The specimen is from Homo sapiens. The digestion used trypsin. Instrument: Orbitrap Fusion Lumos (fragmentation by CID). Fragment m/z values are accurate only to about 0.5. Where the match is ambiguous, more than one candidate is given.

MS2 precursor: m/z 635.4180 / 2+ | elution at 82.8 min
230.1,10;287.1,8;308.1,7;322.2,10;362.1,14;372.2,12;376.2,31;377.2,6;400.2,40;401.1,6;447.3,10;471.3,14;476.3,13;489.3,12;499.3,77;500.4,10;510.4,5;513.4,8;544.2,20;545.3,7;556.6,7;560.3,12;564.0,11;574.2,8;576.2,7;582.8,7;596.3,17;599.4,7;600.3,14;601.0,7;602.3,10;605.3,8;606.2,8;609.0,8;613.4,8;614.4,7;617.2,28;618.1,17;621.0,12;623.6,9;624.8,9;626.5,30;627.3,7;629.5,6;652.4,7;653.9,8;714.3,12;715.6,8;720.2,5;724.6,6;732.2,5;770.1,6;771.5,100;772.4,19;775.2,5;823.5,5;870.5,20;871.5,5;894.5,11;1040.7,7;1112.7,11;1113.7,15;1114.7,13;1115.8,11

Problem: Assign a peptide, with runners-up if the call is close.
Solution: (+229.16)-GIVPNLAK(+229.16) (secure)

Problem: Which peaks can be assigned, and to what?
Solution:
mz,ion
376.2,y1
447.3,y2
560.3,y3
771.5,y5
870.5,y6
287.1,b1
400.2,b2
499.3,b3
596.3,b4
823.5,b6
894.5,b7
372.2,a2
471.3,a3
626.5,precursor-H2O²⁺
377.2,y1 M+1
401.1,b2 M+1
500.4,b3 M+1
772.4,y5 M+1
871.5,y6 M+1

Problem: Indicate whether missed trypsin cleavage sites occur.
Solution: The peptide contains none.

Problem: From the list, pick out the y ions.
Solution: y1, y2, y3, y5 and y6.